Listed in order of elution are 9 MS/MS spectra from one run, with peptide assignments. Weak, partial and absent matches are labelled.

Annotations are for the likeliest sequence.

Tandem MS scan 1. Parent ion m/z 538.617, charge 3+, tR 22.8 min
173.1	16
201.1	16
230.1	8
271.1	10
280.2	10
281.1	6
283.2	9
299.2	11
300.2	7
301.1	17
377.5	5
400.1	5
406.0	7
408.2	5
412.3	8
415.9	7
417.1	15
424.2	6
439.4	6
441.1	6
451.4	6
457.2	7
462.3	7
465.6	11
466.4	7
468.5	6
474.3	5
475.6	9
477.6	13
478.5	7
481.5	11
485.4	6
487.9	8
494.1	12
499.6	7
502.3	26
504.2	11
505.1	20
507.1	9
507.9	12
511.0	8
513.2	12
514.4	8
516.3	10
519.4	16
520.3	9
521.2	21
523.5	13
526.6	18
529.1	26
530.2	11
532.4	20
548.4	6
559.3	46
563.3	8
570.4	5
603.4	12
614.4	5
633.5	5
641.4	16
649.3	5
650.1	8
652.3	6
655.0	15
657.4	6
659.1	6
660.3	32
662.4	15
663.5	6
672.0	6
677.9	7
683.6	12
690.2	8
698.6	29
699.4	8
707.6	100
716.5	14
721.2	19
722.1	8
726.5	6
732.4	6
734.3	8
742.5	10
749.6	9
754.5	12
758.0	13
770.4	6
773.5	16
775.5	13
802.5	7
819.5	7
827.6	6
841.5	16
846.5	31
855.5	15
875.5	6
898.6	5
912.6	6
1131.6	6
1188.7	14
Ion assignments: 707.6 (y(12)^2+); 559.3 (y(4)); 660.3 (y(5)); 773.5 (y(6)); 173.1 (a(2)); 641.4 (b(12)^2+); 519.4 (b(10)-H2O^2+); 201.1 (b(2)); 841.5 (b(8)); 1188.7 (y(10)); 758.0 (y(13)^2+); 280.2 (b(3)-H2O or y(4)^2+); 734.3 (b(13)^2+); 412.3 (b(8)-H2O^2+); 462.3 (y(3)); 1131.6 (y(9)); 659.1 (y(11)^2+); 451.4 (y(7)^2+)
Top candidate: VTPKGETQLTPEE[+57.0215]K
Posterior probability: 0.45
Could also be: VTPKGETQLTPE[+57.0215]EK 0.25

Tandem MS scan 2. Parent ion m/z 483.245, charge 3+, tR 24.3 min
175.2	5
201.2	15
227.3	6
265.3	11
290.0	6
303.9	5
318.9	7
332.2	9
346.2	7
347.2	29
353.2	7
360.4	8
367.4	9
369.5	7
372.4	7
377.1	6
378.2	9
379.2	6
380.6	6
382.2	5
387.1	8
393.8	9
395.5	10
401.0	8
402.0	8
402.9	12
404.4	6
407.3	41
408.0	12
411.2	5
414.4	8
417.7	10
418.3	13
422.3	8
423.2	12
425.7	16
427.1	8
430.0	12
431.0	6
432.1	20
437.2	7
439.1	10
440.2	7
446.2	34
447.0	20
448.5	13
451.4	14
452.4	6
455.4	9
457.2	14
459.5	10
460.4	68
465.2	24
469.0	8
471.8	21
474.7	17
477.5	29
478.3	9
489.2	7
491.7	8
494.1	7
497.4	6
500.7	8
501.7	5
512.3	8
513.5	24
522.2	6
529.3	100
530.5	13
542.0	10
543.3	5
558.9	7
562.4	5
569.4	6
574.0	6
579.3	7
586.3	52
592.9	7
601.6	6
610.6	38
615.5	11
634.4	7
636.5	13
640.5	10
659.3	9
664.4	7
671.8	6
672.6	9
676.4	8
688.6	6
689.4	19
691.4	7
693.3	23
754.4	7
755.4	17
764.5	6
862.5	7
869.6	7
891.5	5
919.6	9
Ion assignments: 529.3 (y(4)); 460.4 (b(7)^2+); 407.3 (y(9)^3+); 610.6 (y(9)^2+); 477.5 (precursor-H2O^3+); 347.2 (b(5)^2+); 513.5 (y(8)^2+); 693.3 (b(5)); 432.1 (y(3)); 755.4 (y(6)); 201.2 (a(2)); 530.5 (y(4) 13C); 423.2 (b(3)); 265.3 (y(4)^2+); 919.6 (b(7)); 378.2 (y(6)^2+); 512.3 (y(4)-NH3); 869.6 (y(7)); 579.3 (b(4)); 175.2 (y(1))
Top candidate: DLH[+57.0215]RNPEPAWR
Posterior probability: 0.70

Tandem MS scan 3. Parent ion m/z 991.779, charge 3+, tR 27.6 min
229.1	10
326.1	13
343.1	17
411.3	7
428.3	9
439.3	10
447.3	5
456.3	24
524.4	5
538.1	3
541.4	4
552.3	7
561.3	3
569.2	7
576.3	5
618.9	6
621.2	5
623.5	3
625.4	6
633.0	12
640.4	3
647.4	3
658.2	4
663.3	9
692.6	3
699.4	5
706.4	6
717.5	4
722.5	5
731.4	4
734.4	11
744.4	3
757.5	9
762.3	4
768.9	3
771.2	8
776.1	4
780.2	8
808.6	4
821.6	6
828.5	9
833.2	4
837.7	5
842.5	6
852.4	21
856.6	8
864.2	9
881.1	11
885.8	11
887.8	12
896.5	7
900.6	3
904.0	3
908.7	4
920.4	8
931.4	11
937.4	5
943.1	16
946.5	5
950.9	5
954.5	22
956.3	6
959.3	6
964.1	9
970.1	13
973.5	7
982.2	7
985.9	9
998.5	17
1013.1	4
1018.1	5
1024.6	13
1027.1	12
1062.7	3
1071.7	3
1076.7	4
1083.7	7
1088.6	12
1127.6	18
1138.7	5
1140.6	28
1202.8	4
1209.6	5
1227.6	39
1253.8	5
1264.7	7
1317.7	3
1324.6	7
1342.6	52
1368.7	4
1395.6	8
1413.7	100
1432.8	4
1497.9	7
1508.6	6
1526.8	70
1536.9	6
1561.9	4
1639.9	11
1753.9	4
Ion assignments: 1127.6 (b(11)); 998.5 (b(10)); 343.1 (b(3)); 943.1 (b(17)^2+); 326.1 (b(3)-NH3); 1088.6 (y(11)); 1027.1 (b(19)^2+); 633.0 (b(12)^2+); 885.8 (b(16)^2+); 439.3 (b(4)-H2O); 229.1 (b(4)^2+ or y(2)-NH3); 985.9 (precursor-H2O^3+); 828.5 (b(15)^2+); 920.4 (y(9)); 771.2 (b(14)^2+); 973.5 (y(10)-H2O); 411.3 (y(8)^2+); 1264.7 (b(12)); 706.4 (b(13)^2+); 821.6 (y(8)); 722.5 (y(7)); 699.4 (b(7)); 1202.8 (y(12)); 1076.7 (b(20)^2+); 1432.8 (y(14)); 1561.9 (y(15)); 1317.7 (y(13))
Top candidate: ARDNAGNIADEHFQ[+0.9840]DDNPAVVM[+15.9949]ANSGAR as its M+1 isotope
Posterior probability: 0.90

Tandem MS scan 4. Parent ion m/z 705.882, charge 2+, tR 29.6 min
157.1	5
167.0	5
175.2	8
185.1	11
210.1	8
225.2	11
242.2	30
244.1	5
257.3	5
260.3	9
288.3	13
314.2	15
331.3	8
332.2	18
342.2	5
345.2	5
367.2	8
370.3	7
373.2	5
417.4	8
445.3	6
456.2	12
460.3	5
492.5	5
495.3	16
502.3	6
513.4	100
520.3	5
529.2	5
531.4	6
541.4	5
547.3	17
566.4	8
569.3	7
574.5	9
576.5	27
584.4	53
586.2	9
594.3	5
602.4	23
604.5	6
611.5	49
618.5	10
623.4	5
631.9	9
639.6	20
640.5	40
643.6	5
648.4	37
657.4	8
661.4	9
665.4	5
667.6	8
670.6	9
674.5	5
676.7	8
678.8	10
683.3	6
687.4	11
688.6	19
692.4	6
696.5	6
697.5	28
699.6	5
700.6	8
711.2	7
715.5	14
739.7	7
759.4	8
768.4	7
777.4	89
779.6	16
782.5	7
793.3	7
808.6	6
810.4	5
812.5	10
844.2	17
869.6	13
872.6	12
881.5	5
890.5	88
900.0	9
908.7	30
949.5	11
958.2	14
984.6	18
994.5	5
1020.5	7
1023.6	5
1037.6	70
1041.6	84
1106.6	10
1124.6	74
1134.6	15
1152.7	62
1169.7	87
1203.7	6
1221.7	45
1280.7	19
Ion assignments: 513.4 (y(5)); 1169.7 (y(11)); 1041.6 (y(10)); 1152.7 (y(11)-NH3); 584.4 (y(6)); 640.5 (y(12)-H2O^2+); 242.2 (b(2)); 697.5 (y(7)); 984.6 (y(9)); 495.3 (y(5)-H2O); 1134.6 (b(11)-NH3); 869.6 (y(8)); 225.2 (b(2)-NH3); 260.3 (y(2)); 370.3 (b(3)); 810.4 (b(7)-NH3); 1023.6 (y(10)-H2O); 881.5 (b(8)-NH3)
Top candidate: IQQGDD[+57.0215]LAPGVLK
Posterior probability: 0.50
Could also be: IQQGD[+57.0215]DLAPGVLK 0.25

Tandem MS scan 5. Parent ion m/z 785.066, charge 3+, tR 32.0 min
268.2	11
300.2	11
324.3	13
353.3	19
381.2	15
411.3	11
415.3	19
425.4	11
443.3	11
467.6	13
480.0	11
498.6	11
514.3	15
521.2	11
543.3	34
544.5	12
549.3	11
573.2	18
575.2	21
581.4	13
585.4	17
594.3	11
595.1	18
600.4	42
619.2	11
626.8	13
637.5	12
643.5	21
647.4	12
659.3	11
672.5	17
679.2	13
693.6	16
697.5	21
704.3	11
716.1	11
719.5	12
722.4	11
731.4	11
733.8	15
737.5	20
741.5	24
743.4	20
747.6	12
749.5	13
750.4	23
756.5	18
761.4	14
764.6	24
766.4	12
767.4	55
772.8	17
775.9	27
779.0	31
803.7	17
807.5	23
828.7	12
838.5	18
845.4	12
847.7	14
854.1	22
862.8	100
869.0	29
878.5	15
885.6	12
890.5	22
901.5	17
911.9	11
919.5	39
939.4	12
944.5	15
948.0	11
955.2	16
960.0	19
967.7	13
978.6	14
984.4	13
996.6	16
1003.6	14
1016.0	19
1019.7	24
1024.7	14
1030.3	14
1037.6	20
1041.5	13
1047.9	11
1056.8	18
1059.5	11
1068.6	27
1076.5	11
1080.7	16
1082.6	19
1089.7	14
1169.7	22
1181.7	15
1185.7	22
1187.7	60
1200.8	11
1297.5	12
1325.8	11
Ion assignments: 600.4 (y(6)); 543.3 (b(5)); 779.0 (precursor-H2O^3+); 1068.6 (y(10)); 1185.7 (b(11)); 737.5 (y(7)); 838.5 (y(8)); 955.2 (y(18)^2+); 693.6 (b(13)^2+); 1089.7 (b(21)^2+); 719.5 (y(7)-H2O); 544.5 (b(5) 13C); 300.2 (y(3)-NH3)
Top candidate: SAERVLTELGEVTETHPGEAAR as its M+1 isotope
Posterior probability: 0.99
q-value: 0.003

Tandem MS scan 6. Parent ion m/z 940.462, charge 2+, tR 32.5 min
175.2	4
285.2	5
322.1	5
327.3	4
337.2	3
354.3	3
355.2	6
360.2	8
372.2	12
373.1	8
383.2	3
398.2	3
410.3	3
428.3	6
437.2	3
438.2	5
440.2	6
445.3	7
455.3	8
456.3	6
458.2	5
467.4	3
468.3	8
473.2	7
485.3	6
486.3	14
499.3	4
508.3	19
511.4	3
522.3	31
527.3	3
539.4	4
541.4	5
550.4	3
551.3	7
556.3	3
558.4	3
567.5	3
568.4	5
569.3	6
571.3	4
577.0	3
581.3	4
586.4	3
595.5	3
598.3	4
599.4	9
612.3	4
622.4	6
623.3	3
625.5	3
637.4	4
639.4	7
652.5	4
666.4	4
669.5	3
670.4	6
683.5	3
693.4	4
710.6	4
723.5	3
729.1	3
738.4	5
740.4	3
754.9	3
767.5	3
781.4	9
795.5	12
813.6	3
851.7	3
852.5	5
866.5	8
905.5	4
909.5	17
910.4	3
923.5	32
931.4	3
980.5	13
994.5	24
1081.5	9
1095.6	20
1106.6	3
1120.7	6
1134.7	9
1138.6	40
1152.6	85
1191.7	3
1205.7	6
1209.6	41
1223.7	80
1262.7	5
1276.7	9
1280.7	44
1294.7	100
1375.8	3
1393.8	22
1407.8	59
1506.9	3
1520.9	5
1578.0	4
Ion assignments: no ion series assigned
Top candidate: not identified

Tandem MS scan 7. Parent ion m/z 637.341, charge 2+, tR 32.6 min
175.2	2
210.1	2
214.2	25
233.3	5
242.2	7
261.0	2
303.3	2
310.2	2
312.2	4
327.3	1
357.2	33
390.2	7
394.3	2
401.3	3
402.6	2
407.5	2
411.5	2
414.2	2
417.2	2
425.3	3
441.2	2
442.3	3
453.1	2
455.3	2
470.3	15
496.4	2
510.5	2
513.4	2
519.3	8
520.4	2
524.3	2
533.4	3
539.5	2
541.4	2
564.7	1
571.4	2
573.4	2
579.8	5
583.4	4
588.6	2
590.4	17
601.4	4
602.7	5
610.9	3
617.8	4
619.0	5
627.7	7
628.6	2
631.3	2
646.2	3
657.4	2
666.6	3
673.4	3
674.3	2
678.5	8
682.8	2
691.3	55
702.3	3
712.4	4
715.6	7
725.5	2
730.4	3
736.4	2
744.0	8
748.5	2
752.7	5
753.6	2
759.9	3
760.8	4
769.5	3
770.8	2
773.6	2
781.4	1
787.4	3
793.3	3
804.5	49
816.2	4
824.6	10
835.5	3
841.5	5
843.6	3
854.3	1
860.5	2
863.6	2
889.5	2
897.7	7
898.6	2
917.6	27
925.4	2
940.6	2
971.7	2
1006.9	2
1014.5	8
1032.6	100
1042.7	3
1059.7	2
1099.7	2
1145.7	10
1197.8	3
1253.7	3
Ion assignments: 1032.6 (y(10)); 691.3 (y(7)); 804.5 (y(8)); 357.2 (b(3)); 917.6 (y(9)); 214.2 (a(2)); 590.4 (y(6)); 470.3 (b(4)); 1145.7 (y(11)); 519.3 (y(5)); 1014.5 (y(10)-H2O); 390.2 (y(4)); 242.2 (b(2)); 583.4 (b(5)); 442.3 (a(4)); 673.4 (y(7)-H2O); 787.4 (y(8)-NH3); 175.2 (y(1)); 1099.7 (b(11)); 520.4 (y(5) 13C); 674.3 (y(7)-H2O 13C)
Top candidate: [+57.0215]-ALDLLTAESGAR
Posterior probability: 0.70

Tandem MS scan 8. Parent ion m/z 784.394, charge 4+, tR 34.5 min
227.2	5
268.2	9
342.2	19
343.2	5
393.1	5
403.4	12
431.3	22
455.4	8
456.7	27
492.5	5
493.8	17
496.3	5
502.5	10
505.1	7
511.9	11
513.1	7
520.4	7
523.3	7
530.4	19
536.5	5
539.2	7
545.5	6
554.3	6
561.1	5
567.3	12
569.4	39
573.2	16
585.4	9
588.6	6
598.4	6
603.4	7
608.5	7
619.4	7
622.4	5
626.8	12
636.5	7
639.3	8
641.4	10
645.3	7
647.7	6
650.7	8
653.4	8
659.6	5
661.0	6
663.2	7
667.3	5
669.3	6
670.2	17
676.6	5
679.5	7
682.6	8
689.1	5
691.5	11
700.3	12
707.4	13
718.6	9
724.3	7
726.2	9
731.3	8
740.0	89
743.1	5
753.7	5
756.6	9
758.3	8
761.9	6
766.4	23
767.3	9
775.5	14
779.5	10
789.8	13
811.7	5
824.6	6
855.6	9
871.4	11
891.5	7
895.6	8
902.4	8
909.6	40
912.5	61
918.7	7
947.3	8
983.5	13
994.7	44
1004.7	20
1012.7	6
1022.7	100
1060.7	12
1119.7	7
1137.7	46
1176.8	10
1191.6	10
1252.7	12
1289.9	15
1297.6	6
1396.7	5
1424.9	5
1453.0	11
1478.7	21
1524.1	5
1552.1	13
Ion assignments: 1022.7 (b(10)); 994.7 (a(10)); 909.6 (b(9)); 431.3 (y(4)); 1004.7 (b(10)-H2O); 1289.9 (b(13)); 1552.1 (b(15)); 511.9 (b(10)^2+); 1453.0 (b(14)); 502.5 (y(5)); 1176.8 (b(12)); 455.4 (b(9)^2+); 731.3 (y(7)-NH3); 947.3 (b(18)^2+); 1119.7 (b(11)); 679.5 (y(13)^2+); 891.5 (b(9)-H2O); 1424.9 (a(14))
Top candidate: VVRPTGELGIPGLYVPEDPGAPD[+57.0215]DMAAQGR
Posterior probability: 0.25
Could also be: VVRPTGELGIPGLYVPEDPGAPDDM[+57.0215]AAQGR 0.25; VVRPTGELGIPGLYVPEDPGAPDD[+57.0215]MAAQGR 0.15

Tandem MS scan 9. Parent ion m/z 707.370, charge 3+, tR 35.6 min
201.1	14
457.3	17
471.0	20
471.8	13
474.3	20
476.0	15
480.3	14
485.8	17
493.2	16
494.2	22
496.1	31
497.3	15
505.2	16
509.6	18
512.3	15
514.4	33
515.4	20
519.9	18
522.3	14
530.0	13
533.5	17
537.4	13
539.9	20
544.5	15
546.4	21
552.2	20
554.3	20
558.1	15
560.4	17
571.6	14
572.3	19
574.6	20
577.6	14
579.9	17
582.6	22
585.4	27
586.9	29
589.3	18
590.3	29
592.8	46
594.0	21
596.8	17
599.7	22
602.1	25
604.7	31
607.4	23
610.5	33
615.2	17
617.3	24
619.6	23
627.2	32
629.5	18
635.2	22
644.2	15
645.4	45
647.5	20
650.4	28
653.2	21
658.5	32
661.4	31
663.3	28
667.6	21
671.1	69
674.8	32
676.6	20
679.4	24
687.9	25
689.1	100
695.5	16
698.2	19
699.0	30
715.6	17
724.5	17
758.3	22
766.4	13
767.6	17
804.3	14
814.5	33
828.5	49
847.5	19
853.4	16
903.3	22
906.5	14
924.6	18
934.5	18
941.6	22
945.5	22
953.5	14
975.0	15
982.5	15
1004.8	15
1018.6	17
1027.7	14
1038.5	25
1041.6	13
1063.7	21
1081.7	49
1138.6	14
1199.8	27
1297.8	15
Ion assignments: 828.5 (y(8)); 1081.7 (b(10)); 514.4 (y(5)); 585.4 (y(6)); 941.6 (y(9)); 1063.7 (b(10)-H2O); 934.5 (b(9)); 924.6 (y(9)-NH3); 519.9 (y(10)^2+); 457.3 (y(4))
Top candidate: DLSPAVHTLFPINEAGGPQR as its M+1 isotope
Posterior probability: 0.60

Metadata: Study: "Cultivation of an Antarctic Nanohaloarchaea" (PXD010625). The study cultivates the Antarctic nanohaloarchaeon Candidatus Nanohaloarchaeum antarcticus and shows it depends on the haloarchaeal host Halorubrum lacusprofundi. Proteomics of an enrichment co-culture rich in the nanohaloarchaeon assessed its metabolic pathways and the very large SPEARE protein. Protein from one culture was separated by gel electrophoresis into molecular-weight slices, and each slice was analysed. Sample details: run type: fraction series; organism: Candidatus Nanohaloarchaeum antarcticus with Halorubrum lacusprofundi (enrichment co-culture); material: cells (whole cell protein extract); extract: SDS-PAGE gel slice, in-gel trypsin digest; fraction: gel slice 175-315 kDa. The proteins had been digested by trypsin. Instrument of acquisition: Orbitrap Fusion Lumos. Fragments were measured at unit resolution, so match them within 0.5 m/z.